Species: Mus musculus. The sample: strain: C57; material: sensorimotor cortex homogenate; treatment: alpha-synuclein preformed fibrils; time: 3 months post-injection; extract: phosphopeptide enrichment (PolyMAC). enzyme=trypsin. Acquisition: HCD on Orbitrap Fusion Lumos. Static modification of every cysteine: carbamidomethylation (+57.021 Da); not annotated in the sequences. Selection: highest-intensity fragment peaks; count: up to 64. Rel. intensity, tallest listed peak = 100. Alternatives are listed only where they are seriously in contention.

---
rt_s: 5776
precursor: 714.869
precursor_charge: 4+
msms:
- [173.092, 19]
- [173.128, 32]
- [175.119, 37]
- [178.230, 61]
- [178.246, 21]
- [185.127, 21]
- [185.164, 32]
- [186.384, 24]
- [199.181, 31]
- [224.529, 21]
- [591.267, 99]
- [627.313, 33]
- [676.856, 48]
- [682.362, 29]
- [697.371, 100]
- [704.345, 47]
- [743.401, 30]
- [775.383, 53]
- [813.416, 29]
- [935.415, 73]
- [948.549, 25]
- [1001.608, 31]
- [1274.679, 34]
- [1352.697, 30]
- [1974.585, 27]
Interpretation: IVGCTHITAQTAVLIETLCALGAQCR
Est. probability: 0.90
Modifications: only the fixed ones
Explained intensity: 50%
Species: Mus musculus
Neutral mass: 2855.447 Da
Residues whose order the peaks leave open: I1-A12, L14-L18, G22-C25
Identified fragments:
- 591.267: y5
- 935.415: y8
- 775.383: y7
- 676.856: b13^2+
- 704.345: y6
- 175.119: y1
- 627.313: b12^2+
- 185.164: a2
- 1352.697: b13
- 185.127: internal-AL
- 173.092: internal-TA